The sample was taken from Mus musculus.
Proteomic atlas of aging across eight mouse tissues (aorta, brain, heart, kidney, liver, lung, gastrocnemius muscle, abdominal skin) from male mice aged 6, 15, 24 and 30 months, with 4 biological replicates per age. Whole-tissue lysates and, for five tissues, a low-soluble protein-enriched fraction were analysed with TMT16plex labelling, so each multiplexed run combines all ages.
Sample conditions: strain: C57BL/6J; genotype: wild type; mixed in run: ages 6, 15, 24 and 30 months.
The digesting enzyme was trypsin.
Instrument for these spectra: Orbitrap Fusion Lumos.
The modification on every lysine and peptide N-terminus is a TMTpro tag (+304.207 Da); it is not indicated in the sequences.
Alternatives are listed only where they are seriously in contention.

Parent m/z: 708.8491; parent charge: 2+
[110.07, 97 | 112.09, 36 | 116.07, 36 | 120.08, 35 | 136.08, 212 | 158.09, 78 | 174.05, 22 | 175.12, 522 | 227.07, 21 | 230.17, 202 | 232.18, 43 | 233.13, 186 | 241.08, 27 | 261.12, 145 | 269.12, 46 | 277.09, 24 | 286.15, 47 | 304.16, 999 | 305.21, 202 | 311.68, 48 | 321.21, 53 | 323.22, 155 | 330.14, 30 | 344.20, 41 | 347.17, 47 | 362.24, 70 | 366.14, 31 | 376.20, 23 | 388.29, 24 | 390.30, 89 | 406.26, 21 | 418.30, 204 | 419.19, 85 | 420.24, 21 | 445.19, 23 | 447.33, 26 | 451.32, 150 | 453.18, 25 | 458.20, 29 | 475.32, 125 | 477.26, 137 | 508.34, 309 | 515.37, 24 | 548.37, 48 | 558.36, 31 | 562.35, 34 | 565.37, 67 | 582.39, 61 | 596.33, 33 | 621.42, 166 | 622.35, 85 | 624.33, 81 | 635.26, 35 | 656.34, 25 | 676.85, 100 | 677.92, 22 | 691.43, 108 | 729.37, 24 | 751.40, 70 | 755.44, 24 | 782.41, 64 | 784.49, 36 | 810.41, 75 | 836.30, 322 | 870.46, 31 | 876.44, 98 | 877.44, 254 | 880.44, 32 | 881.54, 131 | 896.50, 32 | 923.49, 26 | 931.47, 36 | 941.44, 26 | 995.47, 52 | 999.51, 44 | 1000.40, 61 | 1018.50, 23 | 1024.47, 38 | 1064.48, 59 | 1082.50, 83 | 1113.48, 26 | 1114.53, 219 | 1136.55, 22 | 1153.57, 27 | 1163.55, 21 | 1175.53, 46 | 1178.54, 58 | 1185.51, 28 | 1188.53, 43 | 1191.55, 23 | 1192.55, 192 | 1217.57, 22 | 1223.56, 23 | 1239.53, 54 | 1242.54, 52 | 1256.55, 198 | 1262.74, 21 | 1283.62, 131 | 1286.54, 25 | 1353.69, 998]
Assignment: GDFWLM(+15.99)GDR
Posterior probability: 0.90
Modified residues: oxidation on M6
Elemental formula: C57[13C]7H94N14[15N]2O18S
Theoretical neutral mass: 1415.6828 Da
Precursor error: +0.6 ppm
Explained intensity: 17%
Backbone bonds with an ion: 7 of 8
Protein: Acyl-coenzyme A synthetase ACSM2, mitochondrial (Acsm2, Q8K0L3)
Protein positions: 440-448
Species: Mus musculus
Order not shown by the fragments: G7-D8
Peak labels: 175.12 is y1; 305.21 is cleaved tag; 477.26 is b2; 676.85 is p-64(2+); 876.44 is y7-64; 624.33 is b3; 158.09 is y1-17; 810.41 is b4; 362.24 is b1; 782.41 is a4; 347.17 is y3; 112.09 is R-17 immonium; 120.08 is F immonium; 596.33 is a3; 330.14 is y3-17; 923.49 is b5; 729.37 is y6-64